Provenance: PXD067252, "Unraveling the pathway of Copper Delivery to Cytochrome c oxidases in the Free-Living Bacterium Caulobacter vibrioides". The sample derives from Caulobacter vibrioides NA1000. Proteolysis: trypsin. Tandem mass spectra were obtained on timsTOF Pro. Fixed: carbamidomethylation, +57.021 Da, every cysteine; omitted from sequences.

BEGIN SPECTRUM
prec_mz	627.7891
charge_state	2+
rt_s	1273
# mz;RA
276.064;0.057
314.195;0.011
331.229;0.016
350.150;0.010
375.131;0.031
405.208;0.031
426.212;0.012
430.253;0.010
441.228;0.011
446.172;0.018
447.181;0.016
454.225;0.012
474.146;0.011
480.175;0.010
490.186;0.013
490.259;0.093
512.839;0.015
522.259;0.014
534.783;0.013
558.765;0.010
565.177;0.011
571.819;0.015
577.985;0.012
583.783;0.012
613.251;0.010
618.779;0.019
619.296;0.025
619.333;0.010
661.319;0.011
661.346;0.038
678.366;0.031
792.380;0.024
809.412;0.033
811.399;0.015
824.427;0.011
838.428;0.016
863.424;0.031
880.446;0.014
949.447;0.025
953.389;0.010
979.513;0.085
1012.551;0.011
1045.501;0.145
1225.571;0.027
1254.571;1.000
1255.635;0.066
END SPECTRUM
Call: CDVAMSYRPR
P(correct): 0.90
PTMs: only the fixed ones; Monoisotopic mass: 1253.5645 Da; Error: -0.7 ppm; Backbone bonds with an ion: 4 of 9; Species: Caulobacter vibrioides; Residues whose order the peaks leave open: C1-D2, S6-R10
Marked peaks: 1254.571 -> parent, 490.259 -> y8++, 979.513 -> y8, 276.064 -> b2, 661.346 -> y5-NH3, 809.412 -> y6, 375.131 -> b3, 863.424 -> y7-NH3, 405.208 -> y6++, 678.366 -> y5, 792.380 -> y6-NH3, 618.779 -> parent-H2O++, 446.172 -> b4, 880.446 -> y7